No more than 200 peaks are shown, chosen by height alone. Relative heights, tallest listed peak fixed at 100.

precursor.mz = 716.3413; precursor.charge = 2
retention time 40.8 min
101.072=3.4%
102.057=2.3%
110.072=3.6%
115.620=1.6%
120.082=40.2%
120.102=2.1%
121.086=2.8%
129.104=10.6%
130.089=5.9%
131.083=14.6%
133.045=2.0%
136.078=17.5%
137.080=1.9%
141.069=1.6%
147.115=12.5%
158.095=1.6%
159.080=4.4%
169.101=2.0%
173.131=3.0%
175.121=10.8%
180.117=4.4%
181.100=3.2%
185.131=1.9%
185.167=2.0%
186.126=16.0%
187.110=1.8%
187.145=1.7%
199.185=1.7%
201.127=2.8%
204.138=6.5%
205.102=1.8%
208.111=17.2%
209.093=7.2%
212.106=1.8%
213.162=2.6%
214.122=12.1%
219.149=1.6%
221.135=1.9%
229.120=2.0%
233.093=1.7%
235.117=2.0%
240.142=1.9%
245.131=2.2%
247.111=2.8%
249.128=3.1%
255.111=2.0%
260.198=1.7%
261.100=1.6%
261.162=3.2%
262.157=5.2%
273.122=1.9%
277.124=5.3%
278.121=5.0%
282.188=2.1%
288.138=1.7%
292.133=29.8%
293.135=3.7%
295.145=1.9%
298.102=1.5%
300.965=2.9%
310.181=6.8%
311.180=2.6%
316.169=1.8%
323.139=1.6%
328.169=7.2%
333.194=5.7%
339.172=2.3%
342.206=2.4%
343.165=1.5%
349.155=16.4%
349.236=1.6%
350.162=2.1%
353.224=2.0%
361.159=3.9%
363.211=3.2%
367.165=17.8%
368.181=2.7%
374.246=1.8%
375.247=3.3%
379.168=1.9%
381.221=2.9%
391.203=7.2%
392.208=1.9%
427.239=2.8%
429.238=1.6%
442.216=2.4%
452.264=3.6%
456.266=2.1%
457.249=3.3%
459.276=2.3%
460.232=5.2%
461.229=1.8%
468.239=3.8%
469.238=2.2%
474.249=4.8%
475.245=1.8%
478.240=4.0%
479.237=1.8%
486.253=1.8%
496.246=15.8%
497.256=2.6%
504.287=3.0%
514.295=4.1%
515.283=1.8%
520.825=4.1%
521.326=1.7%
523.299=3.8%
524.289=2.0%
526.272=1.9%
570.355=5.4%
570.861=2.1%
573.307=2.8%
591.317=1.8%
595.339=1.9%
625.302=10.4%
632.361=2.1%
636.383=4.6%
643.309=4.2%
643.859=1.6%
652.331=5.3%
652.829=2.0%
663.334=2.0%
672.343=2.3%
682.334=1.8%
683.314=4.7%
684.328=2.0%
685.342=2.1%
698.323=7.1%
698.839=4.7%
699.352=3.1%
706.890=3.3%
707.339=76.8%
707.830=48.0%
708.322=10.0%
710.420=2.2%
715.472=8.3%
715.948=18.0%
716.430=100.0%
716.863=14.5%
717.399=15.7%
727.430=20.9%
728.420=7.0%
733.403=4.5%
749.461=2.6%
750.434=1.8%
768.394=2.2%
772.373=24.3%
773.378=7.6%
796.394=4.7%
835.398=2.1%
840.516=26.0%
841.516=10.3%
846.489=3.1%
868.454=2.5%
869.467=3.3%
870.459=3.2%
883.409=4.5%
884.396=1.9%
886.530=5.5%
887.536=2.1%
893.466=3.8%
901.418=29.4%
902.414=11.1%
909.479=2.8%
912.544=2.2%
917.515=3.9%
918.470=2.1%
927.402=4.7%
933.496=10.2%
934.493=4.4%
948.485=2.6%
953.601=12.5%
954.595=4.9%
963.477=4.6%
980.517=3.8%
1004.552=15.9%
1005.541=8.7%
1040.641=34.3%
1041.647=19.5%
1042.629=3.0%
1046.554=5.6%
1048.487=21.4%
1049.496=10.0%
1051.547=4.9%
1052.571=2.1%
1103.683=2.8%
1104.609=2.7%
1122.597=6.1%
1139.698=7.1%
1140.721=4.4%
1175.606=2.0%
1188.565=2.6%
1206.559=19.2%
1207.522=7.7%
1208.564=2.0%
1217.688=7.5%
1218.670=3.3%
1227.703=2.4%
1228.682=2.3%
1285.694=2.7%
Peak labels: 707.339 parent-H2O^2, 707.830 parent-NH3^2, 120.082 imm(F), 901.418 y7, 772.373 y6, 1048.487 y8, 1206.559 y10, 367.165 b4-NH3, 136.078 imm(Y), 208.111 b2-H2O, 131.083 int GT-CO, 902.414 y7 iso1, 175.121 y1, 625.302 y5, 1049.496 y8 iso1, 773.378 y6 iso1, 209.093 b2-NH3, 333.194 y3, 277.124 int FE, 262.157 y2, 883.409 y7-H2O, 159.080 int GT, 643.309 y11-H2O^2, 101.072 a1, 249.128 int TF, 121.086 imm(F) iso1, 102.057 imm(E), 884.396 y7-NH3, 137.080 imm(Y) iso1, 316.169 y3-NH3, 158.095 y1-NH3, 141.069 int GT-H2O
What it could be: {"QPGTFEFEYASR": 0.99}
Molecular formula: C65H90N16O21
Calculated mass: 1430.6466 Da
Precursor error: +14.9 ppm
Matched intensity: 33%
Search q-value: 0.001
Protein match: Paraspeckle component 1 (PSPC1, Q8WXF1)
Species: Homo sapiens
Termini: one end was not made by the enzyme
Order taken from the database: Q1-P2, G3-T4, E8-Y9

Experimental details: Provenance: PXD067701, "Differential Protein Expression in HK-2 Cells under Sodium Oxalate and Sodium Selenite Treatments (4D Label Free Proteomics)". Taxon: Homo sapiens. Sample details: strain: HK-2; material: cells; treatment: sodium oxalate. For digestion, trypsin was used. The fragmentation method was HCD, and the measurements were made on Q Exactive.